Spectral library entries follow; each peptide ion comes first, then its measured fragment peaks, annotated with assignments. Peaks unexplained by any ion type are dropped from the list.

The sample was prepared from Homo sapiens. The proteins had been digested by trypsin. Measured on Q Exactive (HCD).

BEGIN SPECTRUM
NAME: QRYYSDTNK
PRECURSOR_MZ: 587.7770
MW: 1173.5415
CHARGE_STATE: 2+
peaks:
* 101.071/3 a1
* 129.102/100 y1-18
* 130.086/26 y1-17
* 136.075/12 Y immonium
* 147.112/43 y1
* 244.129/14 y2-17
* 261.155/24 y2
* 268.139/10 b2-17
* 285.166/8 b2
* 345.176/4 y3-17
* 362.202/30 y3
* 398.173/5 b6-18^2
* 448.226/3 b3
* 564.260/4 y5
* 578.768/19 p-18^2
* 579.265/27 p-17^2
* 583.294/3 a4
* 594.267/3 b4-17
* 611.292/12 b4
* 698.322/3 b5
* 795.334/10 b6-18
* 796.323/10 b6-17
* 813.350/98 b6
* 886.402/4 a7
* 890.385/3 y7
* 896.390/17 b7-18
* 897.378/3 b7-17
* 914.397/22 b7
* 1000.444/8 a8
* 1010.430/7 b8-18
* 1011.418/13 b8-17
* 1028.438/29 b8
END SPECTRUM
Match probability: 99%

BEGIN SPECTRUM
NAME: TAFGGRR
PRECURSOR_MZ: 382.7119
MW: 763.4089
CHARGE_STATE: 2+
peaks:
* 112.087/22 R-17 immonium
* 120.081/58 F immonium
* 145.097/100 a2
* 158.092/8 y1-17
* 173.092/49 b2
* 175.119/77 y1
* 288.156/14 y5-17^2
* 296.669/62 y5^2
* 332.188/43 y6^2
* 373.708/12 p-18^2
* 428.236/36 y4-17
* 445.262/28 y4
* 575.304/60 y5-17
* 592.330/42 y5
* 646.339/12 y6-17
END SPECTRUM
Match probability: 95%

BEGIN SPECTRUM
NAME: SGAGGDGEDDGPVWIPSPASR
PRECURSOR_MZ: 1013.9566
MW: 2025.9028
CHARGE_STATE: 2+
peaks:
* 175.119/4 y1
* 427.154/1 b6-18
* 430.239/9 y4
* 445.167/3 b6
* 517.272/4 y5
* 596.312/3 y6-18
* 597.299/1 y6-17
* 613.219/2 b8-18
* 614.323/100 y6
* 631.231/2 b8
* 727.407/31 y7
* 746.255/2 b9
* 843.271/1 b10-18
* 861.283/5 b10
* 900.295/2 b11-18
* 913.484/21 y8
* 1086.425/1 a13
* 1096.410/4 b13-18
* 1109.606/8 y10
* 1114.420/4 b13
* 1166.629/13 y11
* 1272.505/1 a14
* 1281.654/5 y12
* 1282.490/3 b14-18
* 1300.502/4 b14
* 1395.569/1 b15-18
* 1413.586/5 b15
* 1582.745/3 y15
END SPECTRUM
Match probability: 99%

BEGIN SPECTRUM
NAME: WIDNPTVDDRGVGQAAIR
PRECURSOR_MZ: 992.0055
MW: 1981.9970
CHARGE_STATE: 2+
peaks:
* 159.091/4 W immonium
* 175.119/21 y1
* 272.175/12 a2
* 300.170/4 b2
* 359.239/2 y3
* 464.277/14 y9^2
* 521.790/24 y10^2
* 529.240/3 b4
* 719.376/2 y14-17^2
* 727.887/14 y14^2
* 771.445/8 y8
* 775.903/4 y15-18^2
* 776.398/8 y15-17^2
* 784.908/100 y15^2
* 833.910/2 y16-17^2
* 842.423/5 y16^2
* 910.520/2 y9-17
* 927.548/14 y9
* 941.434/7 b8
* 982.999/13 p-18^2
* 983.492/21 p-17^2
* 1025.546/3 y10-17
* 1042.572/14 y10
* 1056.461/6 b9
* 1140.573/6 y11-17
* 1212.562/3 b10
* 1340.687/2 y13-17
* 1368.652/2 b12
* 1437.739/6 y14-17
* 1666.818/4 y16-17
* 1808.887/5 b17
END SPECTRUM
Match probability: 99%